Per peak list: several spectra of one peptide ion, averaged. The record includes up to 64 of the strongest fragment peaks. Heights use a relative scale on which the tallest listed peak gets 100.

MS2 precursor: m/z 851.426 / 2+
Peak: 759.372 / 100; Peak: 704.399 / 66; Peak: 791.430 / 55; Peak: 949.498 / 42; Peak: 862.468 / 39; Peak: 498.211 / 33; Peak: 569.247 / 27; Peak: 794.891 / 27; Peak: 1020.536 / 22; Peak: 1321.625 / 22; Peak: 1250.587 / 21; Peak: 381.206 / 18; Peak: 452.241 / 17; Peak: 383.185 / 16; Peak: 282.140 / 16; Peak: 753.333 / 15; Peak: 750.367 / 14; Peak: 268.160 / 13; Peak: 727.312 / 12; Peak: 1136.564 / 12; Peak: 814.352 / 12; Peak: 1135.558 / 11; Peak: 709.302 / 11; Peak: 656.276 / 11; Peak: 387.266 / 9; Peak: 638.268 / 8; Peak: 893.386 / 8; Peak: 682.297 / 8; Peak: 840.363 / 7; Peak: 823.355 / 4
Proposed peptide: [Acetyl]-AAPVADDASASPGYVLR
Conf.: high
Molecular formula: C74H116N20O26
Monoisotopic mass: 1700.8370 Da
Bond coverage: 12 of 16
Order not fixed by the main ion series: P12-Y14, V15-R17
Fragment assignments:
- 268.160: internal APV
- 282.140: b3
- 381.206: b4
- 383.185: internal PVAD
- 387.266: y3
- 452.241: b5
- 498.211: internal PVADD
- 569.247: internal PVADDA
- 682.297: b7
- 704.399: y6
- 750.367: y15-H2O^2
- 753.333: b8
- 759.372: y15^2
- 791.430: y7
- 794.891: y16^2
- 840.363: b9
- 862.468: y8
- 893.386: b10-H2O
- 949.498: y9
- 1020.536: y10
- 1135.558: y11
- 1136.564: y11 isotope
- 1250.587: y12
- 1321.625: y13

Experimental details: The sample was prepared from Zea mays. Fragmentation technique: CID.